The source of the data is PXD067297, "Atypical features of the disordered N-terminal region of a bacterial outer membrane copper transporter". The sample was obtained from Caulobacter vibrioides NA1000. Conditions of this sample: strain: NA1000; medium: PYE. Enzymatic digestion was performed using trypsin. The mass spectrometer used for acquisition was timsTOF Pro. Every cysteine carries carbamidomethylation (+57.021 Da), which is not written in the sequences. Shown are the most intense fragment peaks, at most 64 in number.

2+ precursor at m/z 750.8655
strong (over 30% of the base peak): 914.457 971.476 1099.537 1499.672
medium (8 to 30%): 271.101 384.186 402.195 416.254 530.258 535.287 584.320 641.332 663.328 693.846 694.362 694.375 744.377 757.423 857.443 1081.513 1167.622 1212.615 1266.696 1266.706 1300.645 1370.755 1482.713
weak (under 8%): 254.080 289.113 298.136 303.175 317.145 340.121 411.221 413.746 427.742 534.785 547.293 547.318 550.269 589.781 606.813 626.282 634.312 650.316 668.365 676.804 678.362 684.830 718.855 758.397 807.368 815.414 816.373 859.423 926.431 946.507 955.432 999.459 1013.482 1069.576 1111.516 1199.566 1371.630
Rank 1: NSSLQGGYFMIGAR
Confidence: high, 99%
Chemical formula: C65H101N19O20S
Mass error: -1.8 ppm
Organism: Caulobacter vibrioides
Residues whose order the peaks leave open: G12-R14
Ion assignments:
- 971.476: y9
- 1099.537: y10
- 914.457: y8
- 384.186: b4-H2O
- 694.375: y6
- 1212.615: y11
- 857.443: y7
- 416.254: y4
- 402.195: b4
- 271.101: b3-H2O
- 693.846: y13++
- 641.332: y12-H2O++
- 530.258: b5
- 550.269: y10++
- 606.813: y11++
- 303.175: y3
- 289.113: b3
- 626.282: b7-H2O
- 684.830: y13-H2O++
- 547.293: y5
- 807.368: b8